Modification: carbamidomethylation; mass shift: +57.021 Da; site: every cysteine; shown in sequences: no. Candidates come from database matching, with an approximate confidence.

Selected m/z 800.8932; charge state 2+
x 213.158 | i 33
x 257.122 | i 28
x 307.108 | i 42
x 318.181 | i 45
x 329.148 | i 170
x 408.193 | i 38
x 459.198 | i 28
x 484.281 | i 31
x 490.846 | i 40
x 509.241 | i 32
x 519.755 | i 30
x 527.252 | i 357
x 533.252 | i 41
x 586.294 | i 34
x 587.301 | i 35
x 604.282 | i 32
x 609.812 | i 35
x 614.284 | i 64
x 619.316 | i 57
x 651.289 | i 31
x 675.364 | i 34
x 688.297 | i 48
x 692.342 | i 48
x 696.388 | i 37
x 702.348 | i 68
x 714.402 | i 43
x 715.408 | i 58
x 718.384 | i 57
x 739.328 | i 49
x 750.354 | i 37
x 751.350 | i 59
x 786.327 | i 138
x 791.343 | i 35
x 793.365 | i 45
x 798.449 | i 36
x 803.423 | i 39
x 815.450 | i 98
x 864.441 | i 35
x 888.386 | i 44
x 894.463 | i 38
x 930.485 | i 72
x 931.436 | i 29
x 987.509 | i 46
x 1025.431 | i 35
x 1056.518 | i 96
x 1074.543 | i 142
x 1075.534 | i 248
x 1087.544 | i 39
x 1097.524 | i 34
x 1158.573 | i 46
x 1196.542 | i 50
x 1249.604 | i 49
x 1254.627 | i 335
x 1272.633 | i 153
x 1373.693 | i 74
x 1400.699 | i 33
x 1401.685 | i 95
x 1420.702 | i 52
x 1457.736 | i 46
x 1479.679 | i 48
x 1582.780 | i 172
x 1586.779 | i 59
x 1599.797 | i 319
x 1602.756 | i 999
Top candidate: VIEGTK[hydroxyisobutyryl]TDGSPTFY (confidence 0.90)
Molecular formula: C72H109N15O26
Theoretical neutral mass: 1599.7668 Da
Precursor error: +3.1 ppm
Bond coverage: 9 of 13
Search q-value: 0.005
Observed mass: 1599.772 Da
Specificity: one end was not made by the enzyme
Order not shown by the fragments: E3-K6, F13-Y14
What each peak is: 213.16 b2, 329.15 y2, 509.24 y4-H2O, 527.25 y4, 586.29 b11²⁺, 614.28 y5, 696.39 b6-H2O, 714.40 b6, 751.35 y13²⁺, 786.33 y7, 815.45 b7, 930.49 b8, 987.51 b9, 1056.52 b10-H2O, 1074.54 b10, 1254.63 b12-H2O, 1272.63 b12, 1401.69 b13-H2O

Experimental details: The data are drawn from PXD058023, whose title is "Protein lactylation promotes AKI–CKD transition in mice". The specimen is from Mus musculus. Experimental condition: material: kidney. Protein digestion was performed with trypsin. Run on timsTOF Pro. Peaks come from MaxQuant's processed lists, in which most multiply charged fragments are given as 1+.